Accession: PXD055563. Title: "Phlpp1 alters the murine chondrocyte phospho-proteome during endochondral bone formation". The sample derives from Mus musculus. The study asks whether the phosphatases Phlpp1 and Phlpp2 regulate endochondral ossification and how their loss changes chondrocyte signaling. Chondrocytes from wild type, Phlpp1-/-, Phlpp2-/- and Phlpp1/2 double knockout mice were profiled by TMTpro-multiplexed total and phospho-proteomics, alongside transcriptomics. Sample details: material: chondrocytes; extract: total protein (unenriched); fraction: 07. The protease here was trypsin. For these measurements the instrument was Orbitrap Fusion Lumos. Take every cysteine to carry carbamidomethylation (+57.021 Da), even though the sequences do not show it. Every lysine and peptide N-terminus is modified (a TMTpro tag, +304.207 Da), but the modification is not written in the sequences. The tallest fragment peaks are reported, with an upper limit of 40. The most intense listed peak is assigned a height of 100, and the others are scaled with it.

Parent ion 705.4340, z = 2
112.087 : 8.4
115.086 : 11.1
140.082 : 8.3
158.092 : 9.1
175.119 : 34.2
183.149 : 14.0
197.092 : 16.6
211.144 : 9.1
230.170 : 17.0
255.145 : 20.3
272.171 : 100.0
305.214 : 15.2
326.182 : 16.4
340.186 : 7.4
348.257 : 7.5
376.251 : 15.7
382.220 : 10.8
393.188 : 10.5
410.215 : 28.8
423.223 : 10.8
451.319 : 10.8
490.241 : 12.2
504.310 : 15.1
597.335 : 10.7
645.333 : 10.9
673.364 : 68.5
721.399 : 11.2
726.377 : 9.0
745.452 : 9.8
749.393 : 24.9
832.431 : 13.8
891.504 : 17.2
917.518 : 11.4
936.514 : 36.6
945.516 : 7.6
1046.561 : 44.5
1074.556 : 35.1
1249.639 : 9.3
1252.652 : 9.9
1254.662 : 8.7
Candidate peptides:
#1 AQLQVDK (prob. 85%)
Mods: only the fixed ones
Calculated monoisotopic mass: 1408.8535 Da
Cleavages seen: 4 of 6
Protein: DNA polymerase kappa (Polk, Q9QUG2)
Location: 81-87
Species: Mus musculus
Stretches of unproven order: L3-Q4, V5-D6
Assigned peaks:
112.087 : 8.4 = n/a
115.086 : 11.1 = n/a
140.082 : 8.3 = n/a
158.092 : 9.1 = n/a
175.119 : 34.2 = n/a
183.149 : 14.0 = n/a
197.092 : 16.6 = n/a
211.144 : 9.1 = n/a
230.170 : 17.0 = n/a
255.145 : 20.3 = n/a
272.171 : 100.0 = n/a
305.214 : 15.2 = whole tag
326.182 : 16.4 = n/a
340.186 : 7.4 = n/a
348.257 : 7.5 = a1+
376.251 : 15.7 = b1+
382.220 : 10.8 = n/a
393.188 : 10.5 = n/a
410.215 : 28.8 = n/a
423.223 : 10.8 = n/a
451.319 : 10.8 = y1+
490.241 : 12.2 = n/a
504.310 : 15.1 = b2+
597.335 : 10.7 = n/a
645.333 : 10.9 = n/a
673.364 : 68.5 = n/a
721.399 : 11.2 = n/a
726.377 : 9.0 = n/a
745.452 : 9.8 = b4+
749.393 : 24.9 = n/a
832.431 : 13.8 = n/a
891.504 : 17.2 = n/a
917.518 : 11.4 = n/a
936.514 : 36.6 = n/a
945.516 : 7.6 = n/a
1046.561 : 44.5 = n/a
1074.556 : 35.1 = n/a
1249.639 : 9.3 = n/a
1252.652 : 9.9 = n/a
1254.662 : 8.7 = n/a